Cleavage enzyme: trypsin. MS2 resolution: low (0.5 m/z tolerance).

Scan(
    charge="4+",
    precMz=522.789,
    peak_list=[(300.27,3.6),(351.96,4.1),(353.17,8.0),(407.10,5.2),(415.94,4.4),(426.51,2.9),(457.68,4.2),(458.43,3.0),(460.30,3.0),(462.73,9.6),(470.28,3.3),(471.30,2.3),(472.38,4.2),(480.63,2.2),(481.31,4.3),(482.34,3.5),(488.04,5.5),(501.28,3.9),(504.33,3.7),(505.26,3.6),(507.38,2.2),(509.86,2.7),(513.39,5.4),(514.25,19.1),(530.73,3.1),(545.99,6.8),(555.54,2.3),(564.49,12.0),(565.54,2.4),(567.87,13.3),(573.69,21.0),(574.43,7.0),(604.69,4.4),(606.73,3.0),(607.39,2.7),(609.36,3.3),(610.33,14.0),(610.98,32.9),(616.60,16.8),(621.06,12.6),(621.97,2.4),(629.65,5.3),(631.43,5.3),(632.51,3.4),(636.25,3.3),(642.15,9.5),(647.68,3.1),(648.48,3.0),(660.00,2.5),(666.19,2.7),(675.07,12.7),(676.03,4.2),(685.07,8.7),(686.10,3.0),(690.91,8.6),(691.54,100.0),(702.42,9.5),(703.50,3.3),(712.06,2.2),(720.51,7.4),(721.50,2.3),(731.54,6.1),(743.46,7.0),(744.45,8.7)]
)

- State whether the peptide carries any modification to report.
  No, there is none to report.

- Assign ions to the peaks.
  m/z 631.43: y5+
m/z 702.42: y6+
m/z 675.07: y11++
m/z 616.60: y15+++
m/z 564.49: b9-H2O++
m/z 621.06: b10-H2O++
m/z 685.07: b11-H2O++
m/z 573.69: b9++ or y14+++
m/z 610.33: y10++ or b5-NH3+
m/z 703.50: y6+ isotope

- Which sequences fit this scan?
  QIQEKLEEFIQALNKEK
Match probability: 99%

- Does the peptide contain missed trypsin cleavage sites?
  The count is 2, after K5 and K15.

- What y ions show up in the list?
  y5, y6, y11 and y15.